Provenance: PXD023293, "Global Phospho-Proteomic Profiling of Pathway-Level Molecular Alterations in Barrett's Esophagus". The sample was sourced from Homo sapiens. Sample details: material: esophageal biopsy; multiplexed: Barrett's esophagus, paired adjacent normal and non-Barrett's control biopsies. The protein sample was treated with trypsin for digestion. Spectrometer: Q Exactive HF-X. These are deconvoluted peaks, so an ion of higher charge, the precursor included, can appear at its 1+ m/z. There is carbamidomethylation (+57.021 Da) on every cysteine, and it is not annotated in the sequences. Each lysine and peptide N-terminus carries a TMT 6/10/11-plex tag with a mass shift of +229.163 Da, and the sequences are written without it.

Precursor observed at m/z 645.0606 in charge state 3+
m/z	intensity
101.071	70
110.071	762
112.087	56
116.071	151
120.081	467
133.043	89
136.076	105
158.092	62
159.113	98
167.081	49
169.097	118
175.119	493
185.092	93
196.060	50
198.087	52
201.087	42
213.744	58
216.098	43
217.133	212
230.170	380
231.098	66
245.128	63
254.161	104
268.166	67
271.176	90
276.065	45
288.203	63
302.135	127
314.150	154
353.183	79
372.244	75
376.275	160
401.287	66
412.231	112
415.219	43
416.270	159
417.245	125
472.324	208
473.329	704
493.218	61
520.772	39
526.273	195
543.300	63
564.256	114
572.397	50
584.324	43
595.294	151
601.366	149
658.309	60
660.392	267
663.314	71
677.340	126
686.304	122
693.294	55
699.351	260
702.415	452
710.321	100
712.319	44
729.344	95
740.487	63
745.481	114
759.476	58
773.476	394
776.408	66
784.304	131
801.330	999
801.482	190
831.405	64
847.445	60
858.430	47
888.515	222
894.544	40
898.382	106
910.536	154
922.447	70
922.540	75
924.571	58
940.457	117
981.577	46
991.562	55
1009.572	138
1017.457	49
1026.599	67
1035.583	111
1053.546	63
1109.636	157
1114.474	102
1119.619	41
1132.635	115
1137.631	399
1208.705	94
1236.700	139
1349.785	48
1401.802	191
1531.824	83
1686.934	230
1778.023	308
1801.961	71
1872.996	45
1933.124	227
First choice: SVPFIHVPSPAVPK
ID confidence: 0.99
Mods: only the fixed ones; Theoretical neutral mass: 1932.1602 Da; Mass error: -0.1 ppm; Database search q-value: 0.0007; From protein: Leucine-rich repeat and calponin homology domain-containing protein 4 (LRCH4, O75427); Precursor neutral mass: 1932.160 Da; Order taken from the database: S1-V2, P3-F4, P8-S9, P10-A11
Ions assigned: 376.275 [y1 +K] | 473.329 [y2 +P] | 572.397 [y3 +V] | 740.487 [y5 +PA] | 924.571 [y7 +PS] | 416.270 [b2 +SV] | 660.392 [b4 +PF] | 773.476 [b5 +I] | 910.536 [b6 +H] | 702.415 [y11-NH3^2+] | 745.481 [a5] | 268.166 [internal-PAV] | 353.183 [internal-PSPA] | 110.071 [imm H] | 120.081 [imm F] | 230.170 [tag ion]